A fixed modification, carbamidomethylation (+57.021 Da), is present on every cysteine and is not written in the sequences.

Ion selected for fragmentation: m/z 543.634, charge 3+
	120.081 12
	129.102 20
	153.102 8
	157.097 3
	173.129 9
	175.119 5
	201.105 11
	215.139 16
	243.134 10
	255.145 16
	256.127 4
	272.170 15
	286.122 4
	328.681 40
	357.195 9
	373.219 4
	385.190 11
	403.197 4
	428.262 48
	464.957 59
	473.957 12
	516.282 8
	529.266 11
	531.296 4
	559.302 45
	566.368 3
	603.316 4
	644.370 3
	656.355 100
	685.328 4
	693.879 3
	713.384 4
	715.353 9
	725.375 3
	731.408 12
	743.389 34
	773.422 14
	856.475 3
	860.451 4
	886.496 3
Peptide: LEKPGTFLSPMGVPR
Reliability: 0.99
Mods: none
Chemical formula: C74H121N19O20S
Theoretical neutral mass: 1627.8756 Da
Share of listed intensity explained: 72%
Protein: Kelch-like protein 33 (KLHL33, A6NCF5)
Organism: Homo sapiens
Fragment annotation:
immonium F 120.081
internal GV-CO 129.102
internal GV 157.097
y(1) 175.119
a(2) 215.139
b(2) 243.134
y(2)-NH3 255.145
internal PGT 256.127
y(2) 272.170
internal PMG 286.122
y(6)^2 328.681
internal PMGV 385.190
internal PGTF 403.197
y(4) 428.262
internal PGTFL 516.282
y(5) 559.302
internal PGTFLS 603.316
y(6) 656.355
y(13)^2 693.879
y(7)-H2O 725.375
y(7) 743.389
b(7) 773.422
y(8) 856.475
b(8) 886.496

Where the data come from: The sample originates from Homo sapiens. The protease used was trypsin. Ion dissociation was performed by HCD.